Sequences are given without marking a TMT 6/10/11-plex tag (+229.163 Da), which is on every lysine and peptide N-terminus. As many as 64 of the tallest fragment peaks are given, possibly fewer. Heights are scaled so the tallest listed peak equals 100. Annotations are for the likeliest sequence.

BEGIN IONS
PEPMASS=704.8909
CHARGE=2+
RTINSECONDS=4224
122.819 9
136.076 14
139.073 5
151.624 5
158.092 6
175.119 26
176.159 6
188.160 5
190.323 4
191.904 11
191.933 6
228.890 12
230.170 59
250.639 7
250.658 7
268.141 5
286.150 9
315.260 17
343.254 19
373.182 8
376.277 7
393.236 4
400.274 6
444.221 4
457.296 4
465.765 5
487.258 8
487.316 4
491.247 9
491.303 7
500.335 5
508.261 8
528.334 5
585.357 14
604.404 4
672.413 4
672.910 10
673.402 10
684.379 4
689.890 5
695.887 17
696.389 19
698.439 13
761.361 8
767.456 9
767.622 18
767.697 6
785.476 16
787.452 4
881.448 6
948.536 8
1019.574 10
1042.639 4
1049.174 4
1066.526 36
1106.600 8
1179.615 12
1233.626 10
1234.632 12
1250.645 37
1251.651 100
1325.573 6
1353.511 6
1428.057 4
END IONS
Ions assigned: y1 175.119, y8 881.448, y11 1066.526, b1 343.254, b2 400.274, b3 457.296, b4 528.334, b5 585.357, b6 698.439, b7 785.476, b8 948.536, b9 1019.574, b10 1106.600, y1-NH3 158.092, y2-NH3 286.150, y3-NH3 373.182, y4-NH3 444.221, b7-H2O 767.456, a1 315.260, a4 500.335, parent-H2O^2+ 695.887, Imm-Y 136.076, tag ion 230.170, parent-H2O^2+ isotope 696.389
Assignment: LGGAGISYASQR, 99%
PTMs: only the fixed ones
Calculated monoisotopic mass: 1407.7673 Da
Bonds covered: 11 of 11
Order not fixed by the main ion series: none

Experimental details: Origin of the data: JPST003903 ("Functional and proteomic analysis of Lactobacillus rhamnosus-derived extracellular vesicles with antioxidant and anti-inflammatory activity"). Source species: Lacticaseibacillus rhamnosus. The sample was digested using trypsin. MS/MS fragmentation: HCD.